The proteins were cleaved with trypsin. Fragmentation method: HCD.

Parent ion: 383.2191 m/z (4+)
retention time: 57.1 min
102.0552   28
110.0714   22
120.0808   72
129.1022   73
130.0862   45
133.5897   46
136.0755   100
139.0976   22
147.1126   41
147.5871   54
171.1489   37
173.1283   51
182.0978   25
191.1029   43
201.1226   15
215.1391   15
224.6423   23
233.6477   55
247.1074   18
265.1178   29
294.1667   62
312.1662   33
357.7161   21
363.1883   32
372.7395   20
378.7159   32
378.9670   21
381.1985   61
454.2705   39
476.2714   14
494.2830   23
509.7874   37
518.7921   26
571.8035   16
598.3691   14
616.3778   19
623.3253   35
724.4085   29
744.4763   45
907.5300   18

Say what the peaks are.
imm(E): 102.0552
imm(H): 110.0714
y1-H2O: 129.1022
y1-NH3: 130.0862
imm(Y): 136.0755
y1: 147.1126
b2(2+): 147.5871
internal SL-CO: 173.1283
b3-H2O(2+): 182.0978
b3(2+): 191.1029
internal SL: 201.1226
b2: 294.1667
b5(2+): 312.1662
b3-H2O: 363.1883
y6(2+): 372.7395
precursor-H2O(4+): 378.7159
precursor-H2O(4+) 13C: 378.9670
b3: 381.1985
y7(2+): 454.2705
b4-H2O: 476.2714
b4: 494.2830
y8-H2O(2+): 509.7874
y8(2+): 518.7921
b9(2+): 571.8035
b5: 623.3253
y6: 744.4763
y7: 907.5300

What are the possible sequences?
RHSLEYSLRIQK
Estimated probability: 99%

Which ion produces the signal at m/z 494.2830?
At m/z 494.2830: b4, corresponding to the first 4 residues (RHSL), charge 1+.

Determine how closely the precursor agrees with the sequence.
With a calculated m/z of 383.2191, the error comes to -0.1 ppm.

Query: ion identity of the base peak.
That's imm(Y) at m/z 136.0755, in other words the immonium ion of tyrosine.

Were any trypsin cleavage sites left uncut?
2, C-terminal to R1 and R9.